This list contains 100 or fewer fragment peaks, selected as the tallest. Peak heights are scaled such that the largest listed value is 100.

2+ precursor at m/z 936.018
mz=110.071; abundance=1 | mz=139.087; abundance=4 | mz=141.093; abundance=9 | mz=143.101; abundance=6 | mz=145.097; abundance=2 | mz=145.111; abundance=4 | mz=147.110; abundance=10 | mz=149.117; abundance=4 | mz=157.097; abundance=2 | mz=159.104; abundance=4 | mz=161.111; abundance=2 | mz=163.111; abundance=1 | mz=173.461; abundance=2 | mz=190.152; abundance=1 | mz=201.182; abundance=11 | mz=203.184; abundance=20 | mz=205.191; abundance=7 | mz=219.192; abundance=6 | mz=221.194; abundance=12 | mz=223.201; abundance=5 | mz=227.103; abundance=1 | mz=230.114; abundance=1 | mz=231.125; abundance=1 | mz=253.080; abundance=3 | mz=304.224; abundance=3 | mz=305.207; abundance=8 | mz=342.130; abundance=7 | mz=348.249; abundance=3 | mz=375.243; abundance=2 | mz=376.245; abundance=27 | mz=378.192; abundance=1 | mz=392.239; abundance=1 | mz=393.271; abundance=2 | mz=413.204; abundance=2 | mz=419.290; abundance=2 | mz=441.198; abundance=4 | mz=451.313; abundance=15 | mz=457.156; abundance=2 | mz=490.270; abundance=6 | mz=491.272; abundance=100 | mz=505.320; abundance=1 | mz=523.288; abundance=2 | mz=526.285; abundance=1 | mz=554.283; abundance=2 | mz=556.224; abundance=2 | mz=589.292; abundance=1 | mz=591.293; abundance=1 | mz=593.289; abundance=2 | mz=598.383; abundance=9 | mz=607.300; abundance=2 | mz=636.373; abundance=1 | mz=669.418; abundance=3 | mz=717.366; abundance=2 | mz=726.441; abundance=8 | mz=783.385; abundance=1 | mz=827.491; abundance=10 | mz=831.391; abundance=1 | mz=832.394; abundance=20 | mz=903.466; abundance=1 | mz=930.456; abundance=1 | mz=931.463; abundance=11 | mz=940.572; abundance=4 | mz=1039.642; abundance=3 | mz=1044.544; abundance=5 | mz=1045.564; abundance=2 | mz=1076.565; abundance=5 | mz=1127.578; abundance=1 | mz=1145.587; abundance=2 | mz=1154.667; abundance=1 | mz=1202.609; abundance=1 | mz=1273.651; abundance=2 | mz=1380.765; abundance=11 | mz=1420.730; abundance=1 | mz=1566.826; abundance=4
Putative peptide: [iTRAQ8plex]-ADPEDVITGAFK[iTRAQ8plex]
Reliability: 0.99
Mods: an iTRAQ 8-plex tag on the N-terminus and an iTRAQ 8-plex tag on K12; Formula: C70[13C]14H135N19[15N]2O26; Monoisotopic mass: 1870.0298 Da; Share of listed intensity explained: 61%; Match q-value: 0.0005; Precursor neutral mass: 1870.021 Da; Peptide ends: one end was not made by the enzyme
Interpreted peaks: 451.313 is y1, 598.383 is y2, 669.418 is y3, 726.441 is y4, 827.491 is y5, 940.572 is y6, 1039.642 is y7, 1154.667 is y8, 1380.765 is y10, 376.245 is b1, 491.272 is b2, 717.366 is b4, 832.394 is b5, 931.463 is b6, 1044.544 is b7, 1145.587 is b8, 1202.609 is b9, 1273.651 is b10, 1420.730 is b11, 1127.578 is b8-18, 348.249 is a1, 903.466 is a6, 227.103 is int. PE, 230.114 is int. TGA, 342.130 is int. DPE, 441.198 is int. PEDV, 457.156 is int. DPED, 554.283 is int. PEDVI

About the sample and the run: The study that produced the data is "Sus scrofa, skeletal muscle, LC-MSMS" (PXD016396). The origin of the sample is Sus scrofa domesticus. Conditions of this sample: run type: fraction series; strain: Duroc x Landrace x Large White crossbred; material: longissimus dorsi skeletal muscle; multiplexed diets: control (1.31% lysine), lysine deficiency (0.83% lysine), lysine rescue, pooled reference; fraction: 10. Protease: trypsin. Instrument: Orbitrap Fusion, HCD.